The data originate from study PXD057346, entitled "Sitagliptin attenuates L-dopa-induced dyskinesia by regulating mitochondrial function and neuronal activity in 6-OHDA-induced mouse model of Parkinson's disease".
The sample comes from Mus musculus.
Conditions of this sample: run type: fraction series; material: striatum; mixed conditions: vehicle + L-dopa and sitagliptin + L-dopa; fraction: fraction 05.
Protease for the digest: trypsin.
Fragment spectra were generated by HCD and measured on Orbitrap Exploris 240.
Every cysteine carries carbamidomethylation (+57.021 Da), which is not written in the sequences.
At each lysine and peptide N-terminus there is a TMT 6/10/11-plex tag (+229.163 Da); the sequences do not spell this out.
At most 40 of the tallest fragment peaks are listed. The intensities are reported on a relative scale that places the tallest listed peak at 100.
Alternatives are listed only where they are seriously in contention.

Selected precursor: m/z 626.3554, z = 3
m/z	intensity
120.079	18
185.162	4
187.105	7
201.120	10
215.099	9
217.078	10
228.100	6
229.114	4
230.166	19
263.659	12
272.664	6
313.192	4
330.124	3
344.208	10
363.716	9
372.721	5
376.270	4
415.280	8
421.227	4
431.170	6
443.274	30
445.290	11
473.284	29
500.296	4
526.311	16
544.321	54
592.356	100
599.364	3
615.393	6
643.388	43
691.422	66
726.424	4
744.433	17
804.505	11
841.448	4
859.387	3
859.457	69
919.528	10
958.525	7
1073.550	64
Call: NVTVTDVDIVFS(-h2o)K
Assignment confidence: 90%
Modified residues: dehydration on S12 | Calculated mass: 1876.0712 Da | Precursor mass error: -14.3 ppm | Explained intensity: 88% | Bonds covered: 12 of 12 | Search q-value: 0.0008 | Neutral mass: 1876.044 Da
Peaks accounted for: 120.079 = F immonium, 187.105 = internal-DV-CO, 201.120 = internal-VT, 215.099 = internal-DV, 217.078 = internal-TD, 229.114 = internal-DI, 230.166 = tag ion, 330.124 = internal-DVD, 344.208 = b_1, 376.270 = y_1, 415.280 = a_2, 431.170 = internal-TDVD, 443.274 = b_2, 445.290 = y_2, 526.311 = b_3-H2O, 544.321 = b_3, 592.356 = y_3, 615.393 = a_4, 643.388 = b_4, 691.422 = y_4, 726.424 = b_5-H2O, 744.433 = b_5, 804.505 = y_5, 841.448 = b_6-H2O, 859.457 = b_6, 919.528 = y_6, 958.525 = b_7, 1073.550 = b_8